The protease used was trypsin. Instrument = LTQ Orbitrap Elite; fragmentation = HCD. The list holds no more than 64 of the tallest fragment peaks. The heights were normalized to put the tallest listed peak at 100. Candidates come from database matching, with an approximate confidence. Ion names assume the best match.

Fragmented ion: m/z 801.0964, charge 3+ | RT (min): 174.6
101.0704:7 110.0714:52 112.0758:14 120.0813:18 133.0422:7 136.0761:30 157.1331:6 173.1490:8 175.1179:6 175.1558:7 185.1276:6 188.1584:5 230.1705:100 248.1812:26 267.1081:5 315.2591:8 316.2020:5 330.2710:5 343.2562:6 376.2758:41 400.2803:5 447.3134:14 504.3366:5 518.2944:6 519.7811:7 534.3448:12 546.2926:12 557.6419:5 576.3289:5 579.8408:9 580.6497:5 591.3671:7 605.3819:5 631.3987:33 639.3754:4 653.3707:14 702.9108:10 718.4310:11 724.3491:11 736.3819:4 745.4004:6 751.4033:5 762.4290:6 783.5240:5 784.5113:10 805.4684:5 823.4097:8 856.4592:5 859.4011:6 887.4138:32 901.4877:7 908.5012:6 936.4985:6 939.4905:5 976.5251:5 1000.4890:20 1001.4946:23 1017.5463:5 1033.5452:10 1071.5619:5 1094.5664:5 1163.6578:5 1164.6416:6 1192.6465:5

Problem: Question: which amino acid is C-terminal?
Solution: Lysine, symbol K.

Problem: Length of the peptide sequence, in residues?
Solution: Residue count: 21.

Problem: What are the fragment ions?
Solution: 136.0761 (imm Y), 230.1705 (whole tag), 316.2020 (y4++), 376.2758 (y1+), 447.3134 (y2+), 534.3448 (y3+), 631.3987 (y4+), 718.4310 (y5+), 724.3491 (b6+), 805.4684 (y6+), 823.4097 (b7-CH4SO+), 887.4138 (b7+), 901.4877 (y7-H2O+), 936.4985 (b8-CH4SO+), 976.5251 (y8+), 1000.4890 (b8+), 1001.4946 (b8+ isotope), 1033.5452 (y9+)

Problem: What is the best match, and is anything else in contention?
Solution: M(ox)RYVASYLLAALGGNSSPSAK(tmt) (very strong, 99%)

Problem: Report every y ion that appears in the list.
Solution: y1, y2, y3, y4, y5, y6, y8 and y9.